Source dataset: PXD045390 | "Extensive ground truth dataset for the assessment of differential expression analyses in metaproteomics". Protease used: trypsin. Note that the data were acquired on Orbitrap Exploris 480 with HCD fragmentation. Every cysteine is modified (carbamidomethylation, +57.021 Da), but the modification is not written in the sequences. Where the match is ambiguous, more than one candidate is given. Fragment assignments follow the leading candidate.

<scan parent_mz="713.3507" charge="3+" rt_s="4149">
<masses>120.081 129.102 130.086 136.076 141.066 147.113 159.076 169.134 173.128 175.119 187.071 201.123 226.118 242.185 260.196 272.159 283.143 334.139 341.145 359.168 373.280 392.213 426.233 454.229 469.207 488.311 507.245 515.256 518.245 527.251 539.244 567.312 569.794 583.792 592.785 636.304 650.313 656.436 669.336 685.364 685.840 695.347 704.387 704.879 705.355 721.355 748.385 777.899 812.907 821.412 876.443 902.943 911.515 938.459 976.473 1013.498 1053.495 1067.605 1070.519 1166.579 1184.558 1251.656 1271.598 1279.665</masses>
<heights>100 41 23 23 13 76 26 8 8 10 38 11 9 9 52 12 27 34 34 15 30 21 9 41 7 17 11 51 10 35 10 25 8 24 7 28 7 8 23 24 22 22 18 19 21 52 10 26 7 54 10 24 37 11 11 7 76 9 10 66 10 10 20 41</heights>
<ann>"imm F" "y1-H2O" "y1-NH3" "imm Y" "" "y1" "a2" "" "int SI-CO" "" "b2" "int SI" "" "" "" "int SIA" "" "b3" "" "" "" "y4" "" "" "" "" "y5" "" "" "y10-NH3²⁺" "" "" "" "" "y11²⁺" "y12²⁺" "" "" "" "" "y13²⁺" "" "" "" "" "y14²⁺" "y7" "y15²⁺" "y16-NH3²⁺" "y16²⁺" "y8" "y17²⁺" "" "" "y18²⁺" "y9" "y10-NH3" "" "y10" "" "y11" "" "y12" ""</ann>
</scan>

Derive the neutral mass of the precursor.
From (m/z − 1.00728) × 3 we get 2137.030 Da.

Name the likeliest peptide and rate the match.
  GEFYSIAVSNGHQQIDSGTK | fairly high, 90%
Likely co-fragmented peptide: SRDGVPTPQDIIK/2 at m/z 713.39, with y2 260.196, b3 359.168, y3 373.280, y4 488.311, b5 515.256, y8 911.515, y10 1067.605, b11 1166.579, b12 1279.665